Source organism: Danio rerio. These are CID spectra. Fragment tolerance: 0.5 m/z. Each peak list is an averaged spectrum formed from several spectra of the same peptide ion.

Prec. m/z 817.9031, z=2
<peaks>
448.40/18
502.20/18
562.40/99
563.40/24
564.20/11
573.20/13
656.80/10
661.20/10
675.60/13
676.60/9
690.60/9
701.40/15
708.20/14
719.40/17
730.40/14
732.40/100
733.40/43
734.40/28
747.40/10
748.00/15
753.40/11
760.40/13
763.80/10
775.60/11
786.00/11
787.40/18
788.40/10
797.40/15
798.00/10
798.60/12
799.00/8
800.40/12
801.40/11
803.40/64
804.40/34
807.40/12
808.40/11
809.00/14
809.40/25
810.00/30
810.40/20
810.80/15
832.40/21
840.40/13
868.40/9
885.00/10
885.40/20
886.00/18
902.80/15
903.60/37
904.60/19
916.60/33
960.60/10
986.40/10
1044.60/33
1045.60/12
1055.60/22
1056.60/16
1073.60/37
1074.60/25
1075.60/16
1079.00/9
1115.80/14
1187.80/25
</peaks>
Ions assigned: y3 +C[Carbamidomethyl]LR = 448.40; y4 +N = 562.40; y5 +L = 675.60; y6 +G = 732.40; y7 +A = 803.40; y8 +I = 916.60; y9 +Q = 1044.60; y10 +A = 1115.80; b7 = 719.40; b8 +I = 832.40; b9 +A = 903.60; b10 +G = 960.60; b11 +L = 1073.60; b12 +N = 1187.80; b5-H2O = 502.20; b6-H2O = 573.20; b7-H2O = 701.40; b11-H2O = 1055.60; precursor-H2O++ = 809.00; y6 M+1 = 733.40; y7 M+1 = 804.40; b9 M+1 = 904.60; y9 M+1 = 1045.60; b11 M+1 = 1074.60
Plausible peptides:
#1 SVM[Oxidation]DAAQIAGLNC[Carbamidomethyl]LR (almost certain)
Mods: oxidation on M3 and carbamidomethylation on C13; Cleavages seen: 8 of 14; Order taken from the database: S1-A5, C13-R15